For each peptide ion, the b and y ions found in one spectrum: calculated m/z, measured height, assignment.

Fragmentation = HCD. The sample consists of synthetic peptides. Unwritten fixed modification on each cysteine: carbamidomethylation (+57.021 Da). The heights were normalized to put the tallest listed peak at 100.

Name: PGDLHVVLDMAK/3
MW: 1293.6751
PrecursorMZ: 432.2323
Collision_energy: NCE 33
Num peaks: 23
147.113 83 y1
155.081 17 b2
218.150 56 y2
260.629 81 b5 2+
270.108 67 b3
289.154 5 y5 2+
310.164 37 b6 2+
349.190 49 y3
359.698 26 b7 2+
383.193 37 b4
388.223 4 y7 2+
416.240 7 b8 2+
456.752 16 y8 2+
464.217 29 y4
473.753 26 b9 2+
520.251 100 b5
577.301 41 y5
599.318 5 y11 2+
619.320 37 b6
676.370 47 y6
718.388 13 b7
775.438 31 y7
946.499 18 b9

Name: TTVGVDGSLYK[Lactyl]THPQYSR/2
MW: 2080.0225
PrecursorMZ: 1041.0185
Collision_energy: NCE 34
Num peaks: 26
175.119 13 y1
203.103 15 b2
262.151 7 y2
302.171 2 b3
359.193 14 b4
425.214 7 y3
458.261 3 b5
553.273 6 y4
573.288 2 b6
626.309 5 y9 2+
650.326 100 y5
754.878 5 y12 2+
787.385 34 y6
812.392 3 y13 2+
888.432 37 y7
890.437 7 y15 2+
939.971 2 y16 2+
1088.548 29 y8
1251.612 43 y9
1364.696 16 y10
1451.728 10 y11
1508.749 25 y12
1623.776 33 y13
1722.845 4 y14
1779.866 15 y15
1878.934 3 y16

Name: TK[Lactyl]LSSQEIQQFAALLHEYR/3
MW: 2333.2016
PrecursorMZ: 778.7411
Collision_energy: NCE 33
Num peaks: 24
175.119 60 y1
302.171 100 b2
338.182 30 y2
359.188 7 y5 2+
359.193 7 b6 2+
415.255 33 b3
423.714 7 b7 2+
467.225 24 y3
604.284 43 y4
717.367 38 b12 2+
717.368 38 y5
717.378 38 b6
830.452 29 y6
846.420 28 b7
901.489 49 y7
916.968 11 y15 2+
934.499 11 b16 2+
960.484 21 y16 2+
972.526 74 y8
1017.026 14 y17 2+
1119.595 67 y9
1247.653 50 y10
1375.712 55 y11
1488.796 13 y12

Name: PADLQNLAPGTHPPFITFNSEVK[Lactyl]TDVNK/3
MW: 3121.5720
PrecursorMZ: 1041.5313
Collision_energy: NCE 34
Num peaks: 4
147.113 59 y1
169.097 98 b2
284.124 100 b3
397.208 66 b4

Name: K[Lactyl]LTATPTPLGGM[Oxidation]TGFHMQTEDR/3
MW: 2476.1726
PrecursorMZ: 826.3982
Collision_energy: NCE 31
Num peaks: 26
175.119 9 y1
210.098 1 y3 2+
314.207 63 b2
415.255 6 b3
486.292 100 b4
520.236 1 y4
587.340 1 b5
611.269 1 y10 2+
628.831 1 b12 2+
648.295 2 y5
779.335 1 y6
798.351 1 y14 2+
846.877 11 y15 2+
849.930 1 b16 2+
897.401 1 y16 2+
916.394 3 y7
945.927 8 y17 2+
996.451 1 y18 2+
1031.970 1 y19 2+
1082.494 1 y20 2+
1120.484 2 y9
1221.532 1 y10
1256.656 1 b12
1414.725 1 b14
1482.610 1 y13
1793.795 1 y16

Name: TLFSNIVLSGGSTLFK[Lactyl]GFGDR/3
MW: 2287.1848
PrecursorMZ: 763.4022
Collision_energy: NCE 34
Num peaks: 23
175.119 42 y1
215.139 29 b2
290.146 7 y2
347.167 20 y3
362.207 5 b3
376.190 6 y6 2+
449.725 9 y7 2+
494.236 13 y4
506.267 3 y8 2+
551.257 94 y5
563.282 7 b5
676.366 17 b6
751.373 62 y6
775.435 12 b7
888.519 6 b8
898.442 100 y7
1011.526 38 y8
1112.573 18 y9
1256.627 7 y11
1313.648 16 y12
1400.680 23 y13
1513.765 12 y14
1612.833 3 y15

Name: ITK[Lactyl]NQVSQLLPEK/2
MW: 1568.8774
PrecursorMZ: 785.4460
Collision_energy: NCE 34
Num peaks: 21
147.113 15 y1
215.139 6 b2
276.155 8 y2
373.208 100 y3
415.255 1 b3
486.292 16 y4
529.298 4 b4
599.376 6 y5
657.357 5 b5
678.380 1 y11 2+
727.435 2 y6
728.904 1 y12 2+
756.425 2 b6
814.467 24 y7
913.535 16 y8
971.516 5 b8
1041.594 10 y9
1084.600 3 b9
1155.637 22 y10
1355.753 8 y11
1456.801 2 y12

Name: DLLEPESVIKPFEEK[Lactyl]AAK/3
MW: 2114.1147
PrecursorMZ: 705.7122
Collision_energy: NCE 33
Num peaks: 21
147.113 14 y1
218.150 14 y2
229.118 100 b2
289.187 6 y3
342.202 22 b3
471.245 3 b4
489.303 7 y4
496.258 6 y8 2+
560.306 7 y9 2+
618.346 7 y5
709.898 21 y12 2+
747.388 5 y6
774.419 8 y13 2+
822.946 77 y14 2+
887.467 9 y15 2+
894.457 5 y7
944.009 11 y16 2+
991.509 97 y8
1119.604 37 y9
1232.688 19 y10
1418.789 7 y12

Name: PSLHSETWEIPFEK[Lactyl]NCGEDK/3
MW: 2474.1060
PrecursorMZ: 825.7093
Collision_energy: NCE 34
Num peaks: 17
147.113 15 y1
185.092 5 b2
262.140 20 y2
298.176 4 b3
376.682 4 b7 2+
435.235 18 b4
448.204 17 y4
469.722 11 b8 2+
522.267 9 b5
534.243 23 b9 2+
590.785 2 b10 2+
651.310 21 b6
752.357 37 b7
912.909 3 y14 2+
938.437 40 b8
1067.479 100 b9
1180.563 29 b10

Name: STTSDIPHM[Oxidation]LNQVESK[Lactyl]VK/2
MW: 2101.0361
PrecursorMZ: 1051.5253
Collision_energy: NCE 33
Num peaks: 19
147.113 40 y1
189.087 14 b2
246.181 27 y2
446.297 21 y3
492.194 78 b5
533.329 58 y4
605.278 20 b6
662.372 38 y5
700.864 38 y11 2+
749.390 100 y12 2+
761.440 20 y6
839.389 19 b8
889.499 14 y7
1003.542 47 y8
1116.626 50 y9
1263.661 25 y10
1440.679 11 b13
1497.773 89 y12
1569.721 9 b14

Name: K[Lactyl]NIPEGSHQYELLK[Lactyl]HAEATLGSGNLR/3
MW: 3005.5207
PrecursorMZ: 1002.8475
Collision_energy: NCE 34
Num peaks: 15
175.119 28 y1
288.203 11 y2
315.166 100 b2
428.250 35 b3
603.321 23 y6
716.405 11 y7
817.453 18 y8
888.490 30 y9
1017.532 35 y10
1088.569 48 y11
1177.098 8 y21 2+
1225.628 40 y12
1290.146 18 y23 2+
1425.745 15 y13
1581.791 9 b13

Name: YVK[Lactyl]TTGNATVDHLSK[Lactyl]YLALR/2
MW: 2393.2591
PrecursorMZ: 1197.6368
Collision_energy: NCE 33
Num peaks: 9
175.119 82 y1
463.255 58 b3
922.536 39 y7
1066.571 65 y18 2+
1172.679 100 y9
1287.706 87 y10
1386.774 58 y11
1487.822 56 y12
1932.019 37 y17

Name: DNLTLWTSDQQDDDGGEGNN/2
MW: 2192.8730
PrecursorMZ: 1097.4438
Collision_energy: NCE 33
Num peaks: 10
133.061 18 y1
230.077 100 b2
247.104 11 y2
304.125 13 y3
343.161 36 b3
433.168 9 y4
444.209 36 b4
557.293 9 b5
743.372 19 b6
844.420 12 b7

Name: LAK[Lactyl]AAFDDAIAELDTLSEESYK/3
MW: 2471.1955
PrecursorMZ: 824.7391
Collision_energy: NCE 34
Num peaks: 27
147.113 23 y1
185.128 21 b2
199.108 4 y3 2+
310.176 27 y2
385.245 52 b3
397.208 45 y3
452.724 11 b8 2+
456.282 20 b4
488.243 16 b9 2+
526.251 34 y4
527.319 36 b5
544.785 11 b10 2+
580.303 11 b11 2+
655.293 28 y5
674.387 25 b6
742.325 100 y6
789.414 11 b7
855.409 47 y7
904.441 55 b8
956.457 50 y8
975.478 90 b9
1071.484 98 y9
1088.562 15 b10
1159.599 5 b11
1184.568 44 y10
1313.611 39 y11
1384.648 43 y12